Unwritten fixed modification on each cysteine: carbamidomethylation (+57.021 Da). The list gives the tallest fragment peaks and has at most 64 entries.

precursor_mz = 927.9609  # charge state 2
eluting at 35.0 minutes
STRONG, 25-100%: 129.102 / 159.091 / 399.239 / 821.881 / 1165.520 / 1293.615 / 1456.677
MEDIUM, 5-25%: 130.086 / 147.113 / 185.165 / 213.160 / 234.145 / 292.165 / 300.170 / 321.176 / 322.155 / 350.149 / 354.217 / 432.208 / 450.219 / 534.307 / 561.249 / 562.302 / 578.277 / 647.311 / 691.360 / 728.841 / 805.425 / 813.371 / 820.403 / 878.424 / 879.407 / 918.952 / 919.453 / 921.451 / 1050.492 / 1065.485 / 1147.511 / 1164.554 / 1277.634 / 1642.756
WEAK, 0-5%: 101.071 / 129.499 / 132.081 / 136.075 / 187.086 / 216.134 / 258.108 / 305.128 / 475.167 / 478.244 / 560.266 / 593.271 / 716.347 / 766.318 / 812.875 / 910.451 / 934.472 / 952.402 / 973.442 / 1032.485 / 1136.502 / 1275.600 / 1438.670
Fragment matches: 147.113 (y1), 234.145 (y2), 321.176 (y3), 450.219 (y4), 578.277 (y5), 691.360 (y6), 820.403 (y7), 921.451 (y8), 1050.492 (y9), 1165.520 (y10), 1293.615 (y11), 647.311 (y11++), 1456.677 (y12), 728.841 (y12++), 1642.756 (y13), 821.881 (y13++), 878.424 (y14++), 213.160 (b2), 399.239 (b3), 562.302 (b4), 805.425 (b6), 934.472 (b7), 1164.554 (b9), 1277.634 (b10), 129.102 (y1-H2O), 130.086 (y1-NH3), 216.134 (y2-H2O), 432.208 (y4-H2O), 560.266 (y5-H2O), 561.249 (y5-NH3), 1032.485 (y9-H2O), 1275.600 (y11-H2O), 1438.670 (y12-H2O), 812.875 (y13-H2O++), 813.371 (y13-NH3++), 185.165 (a2), 534.307 (a4), 918.952 (prec-H2O++), 919.453 (prec-NH3++), 258.108 (int. QE), 292.165 (int. YK), 300.170 (int. LW), 322.155 (int. WY-CO), 350.149 (int. WY), 475.167 (int. DETE), 478.244 (int. WYK), 593.271 (int. WYKD), 101.071 (imm Q), 136.075 (imm Y), 159.091 (imm W)
Interpretation: VLWYKDETEIQESSK
Match probability: 0.99
Mods: none
Chemical formula: C83H127N19O29
Intensity explained: 93%
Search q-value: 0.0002
Residues whose order the peaks leave open: none

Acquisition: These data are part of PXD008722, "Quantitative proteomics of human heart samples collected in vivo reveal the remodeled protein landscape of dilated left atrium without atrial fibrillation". This one is from Homo sapiens. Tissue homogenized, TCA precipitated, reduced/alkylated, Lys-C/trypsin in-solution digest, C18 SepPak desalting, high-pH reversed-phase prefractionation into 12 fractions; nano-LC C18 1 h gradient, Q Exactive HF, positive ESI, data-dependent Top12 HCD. Conditions of this sample: material: right atrium biopsy; clinical group: mitral valve regurgitation; fraction: 9. Digestion was done with trypsin. Fragmentation was done with HCD.